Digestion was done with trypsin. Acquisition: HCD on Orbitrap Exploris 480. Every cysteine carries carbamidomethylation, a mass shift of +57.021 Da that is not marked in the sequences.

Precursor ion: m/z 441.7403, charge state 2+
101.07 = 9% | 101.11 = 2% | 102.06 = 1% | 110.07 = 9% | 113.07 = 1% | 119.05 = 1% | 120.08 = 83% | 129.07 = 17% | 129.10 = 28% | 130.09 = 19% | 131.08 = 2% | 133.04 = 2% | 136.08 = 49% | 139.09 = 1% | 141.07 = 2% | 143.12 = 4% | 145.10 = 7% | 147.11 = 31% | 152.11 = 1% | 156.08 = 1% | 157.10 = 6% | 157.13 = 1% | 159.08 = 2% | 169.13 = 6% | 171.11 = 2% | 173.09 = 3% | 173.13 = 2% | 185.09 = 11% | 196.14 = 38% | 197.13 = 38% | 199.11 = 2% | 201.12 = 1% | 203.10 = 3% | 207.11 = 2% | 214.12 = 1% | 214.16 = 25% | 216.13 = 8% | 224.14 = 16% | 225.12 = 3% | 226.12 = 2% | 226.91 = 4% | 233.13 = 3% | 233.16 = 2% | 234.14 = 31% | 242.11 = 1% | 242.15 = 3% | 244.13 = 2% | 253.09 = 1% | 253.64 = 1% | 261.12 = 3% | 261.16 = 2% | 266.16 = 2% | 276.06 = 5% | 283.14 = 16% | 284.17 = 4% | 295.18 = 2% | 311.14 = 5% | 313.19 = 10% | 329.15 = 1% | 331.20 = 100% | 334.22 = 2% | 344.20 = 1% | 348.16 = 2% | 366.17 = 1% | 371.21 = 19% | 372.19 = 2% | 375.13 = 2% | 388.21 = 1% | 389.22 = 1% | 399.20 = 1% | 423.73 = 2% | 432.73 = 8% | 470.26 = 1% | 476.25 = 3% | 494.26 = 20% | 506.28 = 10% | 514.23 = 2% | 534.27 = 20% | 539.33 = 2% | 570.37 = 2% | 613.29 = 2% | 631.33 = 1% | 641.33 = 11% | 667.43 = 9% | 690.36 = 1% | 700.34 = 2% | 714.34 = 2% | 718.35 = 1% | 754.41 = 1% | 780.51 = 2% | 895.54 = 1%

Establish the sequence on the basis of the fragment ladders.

For the precursor at m/z 441.7403 in charge state 2+, the neutral mass is 881.466 Da.

Reading the y ions from the C-terminus, with water plus a proton (19.018) as the start:
y1 147.11: +128.09 = K
y2 234.14: +87.03 = S
y3 331.20: +97.06 = P
y4 494.26: +163.06 = Y
y5 641.33: +147.07 = F
y6 754.41: +113.08 = L/I
Delta mass, final y ion to intact peptide (MH+): 128.06 = Q

b series, read from the N-terminus, beginning at a proton (1.007):
b2 242.15: +241.14 = possibly L/I + Q
b3 389.22: +147.07 = F

Record: peptide QIFYPSK, matched; mass 881.465 Da, calculated. The masses do not tell L from I, so that choice is not read from the ladders.

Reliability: 0.99
Annotation:
331.20 → y3
120.08 → imm F
136.08 → imm Y
147.11 → y1
234.14 → y2
129.10 → y1-H2O
214.16 → a2
534.27 → b4-H2O
494.26 → y4
371.21 → b3-H2O
130.09 → y1-NH3
283.14 → internal-FY-CO
224.14 → b2-H2O
185.09 → internal-PS
641.33 → y5
313.19 → y3-H2O
101.07 → a1
216.13 → y2-H2O
432.73 → parent-H2O(2+)
157.10 → internal-PS-CO
311.14 → internal-FY
261.12 → internal-YP
225.12 → b2-NH3
233.13 → internal-YP-CO
476.25 → y4-H2O
242.15 → b2
101.11 → imm K
348.16 → internal-YPS
372.19 → b3-NH3
261.16 → internal-IF
233.16 → internal-IF-CO
718.35 → b6-H2O
754.41 → y6
389.22 → b3
631.33 → b5-H2O